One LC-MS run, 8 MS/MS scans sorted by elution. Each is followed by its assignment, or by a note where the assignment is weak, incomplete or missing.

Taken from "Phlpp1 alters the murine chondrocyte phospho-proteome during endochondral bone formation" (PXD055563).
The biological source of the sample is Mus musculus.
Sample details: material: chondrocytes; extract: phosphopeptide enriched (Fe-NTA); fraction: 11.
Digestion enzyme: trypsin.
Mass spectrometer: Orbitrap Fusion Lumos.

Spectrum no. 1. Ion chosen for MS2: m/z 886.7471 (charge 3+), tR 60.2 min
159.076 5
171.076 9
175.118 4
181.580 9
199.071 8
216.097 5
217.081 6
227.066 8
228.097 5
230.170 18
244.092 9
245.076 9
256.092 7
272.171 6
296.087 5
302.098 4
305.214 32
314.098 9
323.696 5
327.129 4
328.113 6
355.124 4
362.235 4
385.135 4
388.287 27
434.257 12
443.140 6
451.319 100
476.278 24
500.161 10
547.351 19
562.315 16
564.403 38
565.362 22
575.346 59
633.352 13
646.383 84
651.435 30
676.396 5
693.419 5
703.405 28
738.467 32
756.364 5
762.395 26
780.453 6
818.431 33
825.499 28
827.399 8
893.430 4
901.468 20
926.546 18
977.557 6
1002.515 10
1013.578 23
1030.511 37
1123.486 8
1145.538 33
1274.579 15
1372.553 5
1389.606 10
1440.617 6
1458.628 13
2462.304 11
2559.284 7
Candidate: (tmtpro)-GNVAGDT(ph)EDEDSASTSSSLK(tmtpro)
Certainty: near certain, 99%
Elemental formula: C92[13C]14H175N24[15N]4O48P
Error: -0.3 ppm
Backbone bonds with an ion: 14 of 19
Interpreted peaks:
159.076 5 SA internal
171.076 9 ?
175.118 4 ?
181.580 9 ?
199.071 8 ?
216.097 5 ?
217.081 6 ED-CO internal
227.066 8 ED-H2O internal
228.097 5 ?
230.170 18 ?
244.092 9 AGD internal
245.076 9 ED internal
256.092 7 ?
272.171 6 ?
296.087 5 ?
302.098 4 ?
305.214 32 cleaved tag
314.098 9 ?
323.696 5 ?
327.129 4 ?
328.113 6 ?
355.124 4 ?
362.235 4 b1
385.135 4 ?
388.287 27 ?
434.257 12 ?
443.140 6 ?
451.319 100 y1
476.278 24 b2
500.161 10 ?
547.351 19 a3
562.315 16 ?
564.403 38 y2
565.362 22 ?
575.346 59 b3
633.352 13 ?
646.383 84 b4
651.435 30 y3
676.396 5 ?
693.419 5 ?
703.405 28 b5
738.467 32 y4
756.364 5 ?
762.395 26 ?
780.453 6 ?
818.431 33 b6
825.499 28 y5
827.399 8 ?
893.430 4 ?
901.468 20 b7-H3PO4
926.546 18 y6
977.557 6 ?
1002.515 10 ?
1013.578 23 y7
1030.511 37 b8-H3PO4
1123.486 8 ?
1145.538 33 b9-H3PO4
1274.579 15 b10-H3PO4
1372.553 5 b10
1389.606 10 b11-H3PO4
1440.617 6 ?
1458.628 13 ?
2462.304 11 ?
2559.284 7 ?

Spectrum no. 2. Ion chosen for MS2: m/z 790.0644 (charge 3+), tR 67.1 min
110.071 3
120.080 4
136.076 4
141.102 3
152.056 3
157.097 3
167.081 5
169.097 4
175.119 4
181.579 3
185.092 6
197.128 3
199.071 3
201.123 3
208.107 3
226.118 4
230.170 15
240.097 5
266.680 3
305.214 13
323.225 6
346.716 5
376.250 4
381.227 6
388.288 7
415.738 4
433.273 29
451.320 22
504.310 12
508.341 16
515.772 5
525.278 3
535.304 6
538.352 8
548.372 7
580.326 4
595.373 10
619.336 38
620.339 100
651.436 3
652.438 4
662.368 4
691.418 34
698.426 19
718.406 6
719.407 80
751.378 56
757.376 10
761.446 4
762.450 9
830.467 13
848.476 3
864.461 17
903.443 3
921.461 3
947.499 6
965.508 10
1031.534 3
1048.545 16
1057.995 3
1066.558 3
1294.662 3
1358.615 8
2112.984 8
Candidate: (tmtpro)-TETDITTVEQSS(ph)PSGK(tmtpro)
Certainty: near certain, 98%
Elemental formula: C84[13C]14H165N20[15N]4O40P
Error: +0.4 ppm
Backbone bonds with an ion: 10 of 15
Interpreted peaks:
110.071 3 ?
120.080 4 ?
136.076 4 ?
141.102 3 ?
152.056 3 ?
157.097 3 ?
167.081 5 ?
169.097 4 ?
175.119 4 ?
181.579 3 ?
185.092 6 ?
197.128 3 ?
199.071 3 ?
201.123 3 ?
208.107 3 ?
226.118 4 ?
230.170 15 ?
240.097 5 ?
266.680 3 ?
305.214 13 cleaved tag
323.225 6 ?
346.716 5 y4++
376.250 4 ?
381.227 6 y5-H3PO4++
388.288 7 ?
415.738 4 ?
433.273 29 ?
451.320 22 y1
504.310 12 ?
508.341 16 y2
515.772 5 ?
525.278 3 ?
535.304 6 b2
538.352 8 ?
548.372 7 ?
580.326 4 ?
595.373 10 y3
619.336 38 ?
620.339 100 ?
651.436 3 ?
652.438 4 ?
662.368 4 ?
691.418 34 ?
698.426 19 ?
718.406 6 ?
719.407 80 ?
751.378 56 b4
757.376 10 ?
761.446 4 y5-H3PO4
762.450 9 ?
830.467 13 ?
848.476 3 y6-H3PO4
864.461 17 b5
903.443 3 ?
921.461 3 ?
947.499 6 b6-H2O
965.508 10 b6
1031.534 3 ?
1048.545 16 b7-H2O
1057.995 3 ?
1066.558 3 b7
1294.662 3 b9
1358.615 8 ?
2112.984 8 ?

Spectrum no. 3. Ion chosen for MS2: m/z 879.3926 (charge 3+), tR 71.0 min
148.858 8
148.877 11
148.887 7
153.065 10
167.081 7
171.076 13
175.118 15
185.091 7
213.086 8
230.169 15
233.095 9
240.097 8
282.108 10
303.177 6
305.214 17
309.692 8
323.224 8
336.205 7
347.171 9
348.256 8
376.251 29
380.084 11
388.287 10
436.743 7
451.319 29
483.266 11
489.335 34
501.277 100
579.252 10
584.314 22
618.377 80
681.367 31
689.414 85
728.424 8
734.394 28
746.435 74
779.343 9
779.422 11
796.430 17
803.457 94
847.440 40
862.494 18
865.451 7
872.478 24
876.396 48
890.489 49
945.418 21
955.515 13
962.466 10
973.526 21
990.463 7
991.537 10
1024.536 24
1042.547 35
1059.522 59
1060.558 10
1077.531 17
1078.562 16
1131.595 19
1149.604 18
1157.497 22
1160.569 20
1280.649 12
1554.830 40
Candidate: (tmtpro)-ALEAGGSTSAMTPDS(ph)PPT(ph)PTQR
Certainty: toss-up, 60%
Could also be: (tmtpro)-ALEAGGSTSAMT(ph)PDSPPT(ph)PTQR [long shot, 35%]
Positional isomers that this scan does not fully resolve.
Interpreted peaks, taking the likeliest candidate:
148.858 8 ?
148.877 11 ?
148.887 7 ?
153.065 10 ?
167.081 7 ?
171.076 13 ?
175.118 15 y1
185.091 7 PD-CO internal
213.086 8 PD internal
230.169 15 ?
233.095 9 MT internal
240.097 8 ?
282.108 10 ?
303.177 6 y2
305.214 17 cleaved tag
309.692 8 ?
323.224 8 ?
336.205 7 ?
347.171 9 ?
348.256 8 a1
376.251 29 b1
380.084 11 PDS(ph) internal
388.287 10 ?
436.743 7 ?
451.319 29 ?
483.266 11 y4-H2O
489.335 34 b2
501.277 100 y4
579.252 10 y10-H3PO4++
584.314 22 y5-H3PO4
618.377 80 b3
681.367 31 y6-H3PO4
689.414 85 b4
728.424 8 b5-H2O
734.394 28 ?
746.435 74 b5
779.343 9 y6
779.422 11 ?
796.430 17 ?
803.457 94 b6
847.440 40 ?
862.494 18 a7
865.451 7 ?
872.478 24 b7-H2O
876.396 48 y7
890.489 49 b7
945.418 21 y8-H3PO4
955.515 13 ?
962.466 10 ?
973.526 21 b8-H2O
990.463 7 ?
991.537 10 b8
1024.536 24 ?
1042.547 35 ?
1059.522 59 ?
1060.558 10 b9-H2O
1077.531 17 ?
1078.562 16 b9
1131.595 19 b10-H2O
1149.604 18 b10
1157.497 22 y10-H3PO4
1160.569 20 ?
1280.649 12 b11
1554.830 40 ?

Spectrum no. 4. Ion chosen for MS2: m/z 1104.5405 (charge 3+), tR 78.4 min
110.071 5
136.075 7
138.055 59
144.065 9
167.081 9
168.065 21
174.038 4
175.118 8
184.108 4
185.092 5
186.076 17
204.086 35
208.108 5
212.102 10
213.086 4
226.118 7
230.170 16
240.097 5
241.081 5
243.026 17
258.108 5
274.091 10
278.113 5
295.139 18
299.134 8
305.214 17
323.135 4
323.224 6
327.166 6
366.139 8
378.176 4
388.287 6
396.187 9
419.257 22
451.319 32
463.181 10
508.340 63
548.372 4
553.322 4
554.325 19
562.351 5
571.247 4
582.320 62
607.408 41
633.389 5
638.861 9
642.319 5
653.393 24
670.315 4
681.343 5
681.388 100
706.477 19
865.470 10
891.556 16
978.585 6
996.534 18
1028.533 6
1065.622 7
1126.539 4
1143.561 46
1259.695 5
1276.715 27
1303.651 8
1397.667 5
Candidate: (tmtpro)-NYVPSYDPSS(ph)PQTSQPNSSGQVVGK(tmtpro)
Certainty: toss-up, 60%
Could also be: (tmtpro)-NYVPSYDPS(ph)SPQTSQPNSSGQVVGK(tmtpro) [long shot, 15%]; (tmtpro)-NYVPSYDPSSPQTS(ph)QPNSSGQVVGK(tmtpro) [long shot, 15%]; (tmtpro)-NYVPSYDPSSPQT(ph)SQPNSSGQVVGK(tmtpro) [long shot, 10%]
Positional isomers that this scan does not fully resolve.
Interpreted peaks, taking the likeliest candidate:
110.071 5 ?
136.075 7 imm(Y)
138.055 59 ?
144.065 9 ?
167.081 9 PS-H2O internal
168.065 21 ?
174.038 4 ?
175.118 8 ?
184.108 4 PN-CO internal
185.092 5 PS internal
186.076 17 ?
204.086 35 ?
208.108 5 ?
212.102 10 PN internal
213.086 4 DP internal
226.118 7 PQ internal
230.170 16 ?
240.097 5 ?
241.081 5 ?
243.026 17 ?
258.108 5 ?
274.091 10 ?
278.113 5 ?
295.139 18 ?
299.134 8 PNS internal
305.214 17 cleaved tag
323.135 4 ?
323.224 6 ?
327.166 6 PQT internal
366.139 8 ?
378.176 4 ?
388.287 6 ?
396.187 9 ?
419.257 22 b1
451.319 32 y1
463.181 10 PSYD internal
508.340 63 y2
548.372 4 ?
553.322 4 ?
554.325 19 a2
562.351 5 ?
571.247 4 PNSSGQ internal
582.320 62 b2
607.408 41 y3
633.389 5 ?
638.861 9 y10++
642.319 5 ?
653.393 24 a3
670.315 4 ?
681.343 5 ?
681.388 100 b3
706.477 19 y4
865.470 10 b5
891.556 16 y6
978.585 6 y7
996.534 18 ?
1028.533 6 b6
1065.622 7 y8
1126.539 4 b7-NH3
1143.561 46 b7
1259.695 5 y10-NH3
1276.715 27 y10
1303.651 8 ?
1397.667 5 ?

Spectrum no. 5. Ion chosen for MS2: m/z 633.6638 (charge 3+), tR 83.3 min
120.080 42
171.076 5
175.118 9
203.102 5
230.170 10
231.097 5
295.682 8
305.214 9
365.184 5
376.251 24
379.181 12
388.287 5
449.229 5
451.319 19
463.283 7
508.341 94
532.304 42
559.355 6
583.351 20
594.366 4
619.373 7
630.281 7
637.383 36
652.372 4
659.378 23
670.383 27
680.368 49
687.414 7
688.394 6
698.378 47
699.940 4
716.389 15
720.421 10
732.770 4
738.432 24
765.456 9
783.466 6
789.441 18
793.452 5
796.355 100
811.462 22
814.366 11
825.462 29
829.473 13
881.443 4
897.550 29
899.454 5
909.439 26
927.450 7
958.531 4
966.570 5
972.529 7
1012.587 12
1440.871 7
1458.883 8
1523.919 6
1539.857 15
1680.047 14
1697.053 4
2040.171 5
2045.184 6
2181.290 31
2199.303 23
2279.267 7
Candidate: (tmtpro)-ASS(ph)PSLFSTEGK(tmtpro)
Certainty: very likely, 90%
Elemental formula: C68[13C]14H134N15[15N]4O29P
Error: +0.6 ppm
Backbone bonds with an ion: 10 of 11
Interpreted peaks:
120.080 42 imm(F)
171.076 5 ?
175.118 9 ?
203.102 5 TE-CO internal
230.170 10 ?
231.097 5 TE internal
295.682 8 ?
305.214 9 cleaved tag
365.184 5 ?
376.251 24 b1
379.181 12 ?
388.287 5 ?
449.229 5 ?
451.319 19 y1
463.283 7 b2
508.341 94 y2
532.304 42 b3-H3PO4
559.355 6 ?
583.351 20 ?
594.366 4 ?
619.373 7 y3-H2O
630.281 7 b3
637.383 36 y3
652.372 4 ?
659.378 23 ?
670.383 27 ?
680.368 49 ?
687.414 7 ?
688.394 6 ?
698.378 47 ?
699.940 4 ?
716.389 15 b5-H3PO4
720.421 10 y4-H2O
732.770 4 ?
738.432 24 y4
765.456 9 ?
783.466 6 ?
789.441 18 ?
793.452 5 ?
796.355 100 b5-H2O
811.462 22 ?
814.366 11 b5
825.462 29 y5
829.473 13 b6-H3PO4
881.443 4 ?
897.550 29 ?
899.454 5 a6
909.439 26 b6-H2O
927.450 7 b6
958.531 4 ?
966.570 5 ?
972.529 7 y6
1012.587 12 ?
1440.871 7 ?
1458.883 8 ?
1523.919 6 ?
1539.857 15 ?
1680.047 14 ?
1697.053 4 ?
2040.171 5 ?
2045.184 6 ?
2181.290 31 ?
2199.303 23 ?
2279.267 7 ?

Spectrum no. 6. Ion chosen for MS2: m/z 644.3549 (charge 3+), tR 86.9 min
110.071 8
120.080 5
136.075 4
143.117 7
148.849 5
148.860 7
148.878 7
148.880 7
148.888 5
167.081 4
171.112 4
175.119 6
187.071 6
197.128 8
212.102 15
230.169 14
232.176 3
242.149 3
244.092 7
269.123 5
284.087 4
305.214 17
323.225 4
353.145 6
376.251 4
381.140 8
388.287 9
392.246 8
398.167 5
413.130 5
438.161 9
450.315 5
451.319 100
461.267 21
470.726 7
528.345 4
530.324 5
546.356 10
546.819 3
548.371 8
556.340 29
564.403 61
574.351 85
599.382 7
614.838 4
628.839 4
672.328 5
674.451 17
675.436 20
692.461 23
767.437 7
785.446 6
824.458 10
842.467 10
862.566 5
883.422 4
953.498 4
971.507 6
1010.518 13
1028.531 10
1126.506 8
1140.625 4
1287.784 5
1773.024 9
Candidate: (tmtpro)-SS(ph)LPNGEGLQLK(tmtpro)
Certainty: near certain, 98%
Elemental formula: C69[13C]14H142N17[15N]4O28P
Error: +0.4 ppm
Backbone bonds with an ion: 8 of 11
Interpreted peaks:
110.071 8 ?
120.080 5 ?
136.075 4 ?
143.117 7 GL-CO internal
148.849 5 ?
148.860 7 ?
148.878 7 ?
148.880 7 ?
148.888 5 ?
167.081 4 ?
171.112 4 GL internal
175.119 6 ?
187.071 6 GE internal
197.128 8 ?
212.102 15 PN internal
230.169 14 ?
232.176 3 ?
242.149 3 LQ internal
244.092 7 GEG internal
269.123 5 PNG internal
284.087 4 ?
305.214 17 cleaved tag
323.225 4 ?
353.145 6 ?
376.251 4 ?
381.140 8 ?
388.287 9 ?
392.246 8 b1
398.167 5 PNGE internal
413.130 5 ?
438.161 9 ?
450.315 5 ?
451.319 100 y1
461.267 21 b2-H3PO4
470.726 7 ?
528.345 4 ?
530.324 5 ?
546.356 10 ?
546.819 3 ?
548.371 8 ?
556.340 29 ?
564.403 61 y2
574.351 85 b3-H3PO4
599.382 7 ?
614.838 4 ?
628.839 4 ?
672.328 5 b3
674.451 17 y3-H2O
675.436 20 y3-NH3
692.461 23 y3
767.437 7 ?
785.446 6 b5-H3PO4
824.458 10 ?
842.467 10 b6-H3PO4
862.566 5 y5
883.422 4 b5
953.498 4 ?
971.507 6 b7-H3PO4
1010.518 13 ?
1028.531 10 b8-H3PO4
1126.506 8 b8
1140.625 4 ?
1287.784 5 ?
1773.024 9 ?

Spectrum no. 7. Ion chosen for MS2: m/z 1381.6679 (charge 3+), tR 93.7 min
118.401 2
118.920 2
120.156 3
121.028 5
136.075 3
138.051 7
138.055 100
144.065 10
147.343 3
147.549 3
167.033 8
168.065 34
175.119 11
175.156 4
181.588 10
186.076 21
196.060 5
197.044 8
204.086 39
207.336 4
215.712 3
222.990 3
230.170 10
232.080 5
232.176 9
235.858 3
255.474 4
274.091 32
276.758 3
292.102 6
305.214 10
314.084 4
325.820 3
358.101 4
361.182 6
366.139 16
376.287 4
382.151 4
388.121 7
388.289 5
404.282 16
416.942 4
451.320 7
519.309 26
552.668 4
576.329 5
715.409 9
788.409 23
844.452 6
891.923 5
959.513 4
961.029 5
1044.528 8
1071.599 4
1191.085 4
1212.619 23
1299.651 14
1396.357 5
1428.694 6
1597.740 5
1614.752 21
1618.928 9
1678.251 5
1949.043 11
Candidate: (tmtpro)-VDGPDVALK(tmtpro)DSDQVAQS(ph)DGEESPAAEEQLLGER
Certainty: very likely, 85%
Could also be: (tmtpro)-VDGPDVALK(tmtpro)DS(ph)DQVAQSDGEESPAAEEQLLGER [long shot, 10%]
Positional isomers that this scan does not fully resolve.
Elemental formula: C158[13C]14H279N42[15N]4O69P
Error: -0.2 ppm
Backbone bonds with an ion: 16 of 32
Interpreted peaks, taking the likeliest candidate:
118.401 2 ?
118.920 2 ?
120.156 3 ?
121.028 5 ?
136.075 3 ?
138.051 7 ?
138.055 100 ?
144.065 10 ?
147.343 3 ?
147.549 3 ?
167.033 8 ?
168.065 34 ?
175.119 11 y1
175.156 4 ?
181.588 10 ?
186.076 21 ?
196.060 5 ?
197.044 8 ?
204.086 39 ?
207.336 4 ?
215.712 3 ?
222.990 3 ?
230.170 10 ?
232.080 5 ?
232.176 9 ?
235.858 3 ?
255.474 4 ?
274.091 32 ?
276.758 3 ?
292.102 6 ?
305.214 10 cleaved tag
314.084 4 ?
325.820 3 ?
358.101 4 ?
361.182 6 y3
366.139 16 ?
376.287 4 a1
382.151 4 ?
388.121 7 ?
388.289 5 ?
404.282 16 b1
416.942 4 ?
451.320 7 ?
519.309 26 b2
552.668 4 ?
576.329 5 b3
715.409 9 y6
788.409 23 b5
844.452 6 y7
891.923 5 ?
959.513 4 ?
961.029 5 ?
1044.528 8 y9
1071.599 4 b8
1191.085 4 ?
1212.619 23 y11
1299.651 14 y12
1396.357 5 ?
1428.694 6 y13
1597.740 5 y15-NH3
1614.752 21 y15
1618.928 9 b10
1678.251 5 ?
1949.043 11 b13

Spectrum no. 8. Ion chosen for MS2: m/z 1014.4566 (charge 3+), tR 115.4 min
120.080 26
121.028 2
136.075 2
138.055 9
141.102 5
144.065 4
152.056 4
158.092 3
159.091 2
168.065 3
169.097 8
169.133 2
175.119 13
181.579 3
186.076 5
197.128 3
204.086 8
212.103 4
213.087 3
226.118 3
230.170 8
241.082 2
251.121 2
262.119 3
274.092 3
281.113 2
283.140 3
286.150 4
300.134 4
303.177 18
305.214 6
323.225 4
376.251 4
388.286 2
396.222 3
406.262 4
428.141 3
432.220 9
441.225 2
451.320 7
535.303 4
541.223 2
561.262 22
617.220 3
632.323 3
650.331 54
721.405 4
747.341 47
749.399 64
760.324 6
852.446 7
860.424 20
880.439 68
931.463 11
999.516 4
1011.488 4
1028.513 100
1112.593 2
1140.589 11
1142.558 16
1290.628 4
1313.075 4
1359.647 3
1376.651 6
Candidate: (tmtpro)-TEDVMFIS(ph)DNESFNPALWEEQR
Certainty: very likely, 95%
Elemental formula: C124[13C]7H195N30[15N]2O47PS
Error: -0.2 ppm
Backbone bonds with an ion: 16 of 21
Interpreted peaks:
120.080 26 imm(F)
121.028 2 ?
136.075 2 ?
138.055 9 ?
141.102 5 PA-CO internal
144.065 4 ?
152.056 4 ?
158.092 3 y1-NH3
159.091 2 imm(W)
168.065 3 ?
169.097 8 PA internal
169.133 2 ?
175.119 13 y1
181.579 3 ?
186.076 5 ?
197.128 3 ?
204.086 8 ?
212.103 4 NP internal
213.087 3 ?
226.118 3 ?
230.170 8 ?
241.082 2 ?
251.121 2 ?
262.119 3 FN internal
274.092 3 ?
281.113 2 ?
283.140 3 NPA internal
286.150 4 y2-NH3
300.134 4 ?
303.177 18 y2
305.214 6 cleaved tag
323.225 4 ?
376.251 4 ?
388.286 2 ?
396.222 3 NPAL internal
406.262 4 b1
428.141 3 ?
432.220 9 y3
441.225 2 ?
451.320 7 ?
535.303 4 b2
541.223 2 ?
561.262 22 y4
617.220 3 ?
632.323 3 b3-H2O
650.331 54 b3
721.405 4 a4
747.341 47 y5
749.399 64 b4
760.324 6 ?
852.446 7 a5
860.424 20 y6
880.439 68 b5
931.463 11 y7
999.516 4 ?
1011.488 4 y8-NH3
1028.513 100 y8
1112.593 2 a7
1140.589 11 b7
1142.558 16 y9
1290.628 4 ?
1313.075 4 ?
1359.647 3 ?
1376.651 6 y11